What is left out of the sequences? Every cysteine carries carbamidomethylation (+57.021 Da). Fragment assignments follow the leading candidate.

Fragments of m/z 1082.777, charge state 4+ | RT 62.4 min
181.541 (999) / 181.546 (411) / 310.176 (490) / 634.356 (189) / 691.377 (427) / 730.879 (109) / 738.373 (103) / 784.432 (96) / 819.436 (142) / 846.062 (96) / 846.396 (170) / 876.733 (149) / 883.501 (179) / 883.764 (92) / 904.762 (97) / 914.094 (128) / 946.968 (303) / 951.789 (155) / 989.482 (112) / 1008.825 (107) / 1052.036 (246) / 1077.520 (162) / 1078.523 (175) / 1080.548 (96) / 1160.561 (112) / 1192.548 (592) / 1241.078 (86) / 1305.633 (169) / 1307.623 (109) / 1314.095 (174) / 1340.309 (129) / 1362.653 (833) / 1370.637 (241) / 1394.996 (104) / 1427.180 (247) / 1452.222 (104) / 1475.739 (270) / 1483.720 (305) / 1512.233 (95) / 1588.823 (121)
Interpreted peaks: y(2) +YK 310.176, y(5) +PQV 634.356, y(6) +G 691.377, y(7) +Q 819.436, y(9) +EE 1077.520, y(10) +D 1192.548, y(11) +I 1305.633, y(12) +G 1362.653, y(13) +I 1475.739, y(13)++ 738.373, y(14) +L 1588.823, b(7) 784.432, b(8) +V 883.501, b(13)++ 730.879, b(16)++ +EM(ox)R 946.968, b(18)++ +PL 1052.036, b(19)++ +G 1080.548, b(20)++ +C 1160.561, b(22)++ +CM(ox) 1314.095, b(23)++ +I 1370.637, b(23)+++ 914.094, b(24)++ +L 1427.180, b(24)+++ 951.789, b(25)++ +I 1483.720, b(25)+++ 989.482, b(26)++ +G 1512.233, b(35)+++ 1340.309, precursor-NH3++++ 1078.523
Assignment: RIADISQVYTQNAEM(ox)RPLGCCM(ox)ILIGIDEEQGPQVYK, probability 0.98
Modified residues: oxidation on M15 and oxidation on M22
Calculated monoisotopic mass: 4327.0745 Da
Share of listed intensity explained: 72%
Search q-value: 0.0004
From protein: Proteasome subunit alpha type-6 (PSMA6, P60900)
Neutral mass: 4327.079 Da

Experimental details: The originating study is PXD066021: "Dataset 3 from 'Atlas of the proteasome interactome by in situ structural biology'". organism=Homo sapiens. The proteins had been digested by trypsin. Acquired on Orbitrap Eclipse.